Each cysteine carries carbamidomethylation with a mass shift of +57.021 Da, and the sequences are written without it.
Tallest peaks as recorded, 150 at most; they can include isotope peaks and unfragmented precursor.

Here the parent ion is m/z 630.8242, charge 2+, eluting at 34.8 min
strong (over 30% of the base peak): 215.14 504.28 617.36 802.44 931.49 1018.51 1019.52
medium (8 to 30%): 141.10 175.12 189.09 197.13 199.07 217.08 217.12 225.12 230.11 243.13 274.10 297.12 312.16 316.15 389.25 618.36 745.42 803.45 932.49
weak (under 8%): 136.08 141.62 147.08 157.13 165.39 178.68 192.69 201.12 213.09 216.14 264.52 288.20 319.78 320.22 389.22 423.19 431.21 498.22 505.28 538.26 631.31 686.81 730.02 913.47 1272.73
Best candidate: ELSEGQIDTLR
Probability: 99%
Precursor error: -1.5 ppm
Share of listed intensity explained: 81%
Backbone bonds with an ion: 9 of 10
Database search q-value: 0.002
Interpreted peaks: y1 175.12 | internal SE-CO 189.09 | internal SE-H2O 199.07 | internal LS 201.12 | a2 215.14 | a2 iso1 216.14 | internal SE 217.08 | b2-H2O 225.12 | b2 243.13 | internal SEG 274.10 | y2 288.20 | b3-H2O 312.16 | y3 389.25 | b5-H2O 498.22 | y4 504.28 | y4 iso1 505.28 | y5 617.36 | y5 iso1 618.36 | y6 745.42 | y7 802.44 | y7 iso1 803.45 | y8-H2O 913.47 | y8 931.49 | y8 iso1 932.49 | y9 1018.51 | y9 iso1 1019.52

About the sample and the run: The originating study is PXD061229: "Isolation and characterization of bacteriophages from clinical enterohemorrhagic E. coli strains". Experimental condition: organism: Escherichia phage; strain: phi419; material: CsCl-purified phage particles; shiga toxin gene: stx2a present. Digested with trypsin. Instrument = Orbitrap Fusion Lumos; fragmentation = HCD.